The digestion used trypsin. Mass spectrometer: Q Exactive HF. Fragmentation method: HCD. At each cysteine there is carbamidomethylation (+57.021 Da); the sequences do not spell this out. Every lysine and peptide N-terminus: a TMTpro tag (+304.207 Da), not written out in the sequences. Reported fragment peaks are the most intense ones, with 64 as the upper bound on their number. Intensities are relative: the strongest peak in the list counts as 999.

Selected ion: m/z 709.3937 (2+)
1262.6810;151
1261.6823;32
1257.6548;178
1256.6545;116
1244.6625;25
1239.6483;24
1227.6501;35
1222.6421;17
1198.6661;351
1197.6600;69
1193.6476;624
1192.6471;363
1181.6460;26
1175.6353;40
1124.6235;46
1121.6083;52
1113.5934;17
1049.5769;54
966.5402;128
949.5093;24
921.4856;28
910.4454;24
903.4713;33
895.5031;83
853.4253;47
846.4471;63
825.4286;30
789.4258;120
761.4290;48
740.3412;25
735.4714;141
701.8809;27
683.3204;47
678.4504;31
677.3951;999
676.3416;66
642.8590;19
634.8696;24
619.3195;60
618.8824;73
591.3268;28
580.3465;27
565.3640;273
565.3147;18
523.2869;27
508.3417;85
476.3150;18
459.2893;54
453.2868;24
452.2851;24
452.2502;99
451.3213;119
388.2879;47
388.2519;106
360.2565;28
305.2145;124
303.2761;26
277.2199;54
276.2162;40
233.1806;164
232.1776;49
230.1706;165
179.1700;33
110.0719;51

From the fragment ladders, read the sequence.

With m/z 709.3937 and charge 2+, the precursor has a neutral mass of 1416.773 Da.

Series: y; read from: C-terminus; start: water plus a proton (19.018):
y1 451.3213: +432.3035 = K(+304.21)
y2 508.3417: +57.0204 = G
y3 565.3640: +57.0223 = G
y4 678.4504: +113.0864 = L/I
y5 735.4714: +57.0210 = G
y6 895.5031: +160.0317 = C(+57.02)
y7 966.5402: +71.0371 = A
Taking the last y ion from MH+ leaves 451.24 = M(+15.99) with the terminal +304.21

Reading from the N-terminal end, the b series starts at a proton (1.007):
b1 452.2502: +451.2429 = M(+15.99) with the terminal +304.21
b2 523.2869: +71.0367 = A
b3 683.3204: +160.0335 = C(+57.02)
b4 740.3412: +57.0208 = G
b5 853.4253: +113.0841 = L/I
b6 910.4454: +57.0201 = G
MH+ minus water minus the last b ion: 489.32 = tentatively G + K(+304.21), order unknown

Record: peptide M[Oxidation]ACGLGGK, matched; mass 1416.771 Da, calculated. Caveat: nothing in these steps tells L from I.

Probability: 99%
Peak identities: 451.32 y1, 508.34 y2, 565.36 y3, 678.45 y4, 735.47 y5, 895.50 y6, 966.54 y7, 452.25 b1, 523.29 b2, 683.32 b3, 740.34 b4, 853.43 b5, 910.45 b6, 949.51 y7-17, 459.29 b2-64, 619.32 b3-64, 676.34 b4-64, 789.43 b5-64, 846.45 b6-64, 903.47 b7-64, 825.43 a5, 677.40 precursor-64^2, 305.21 cleaved tag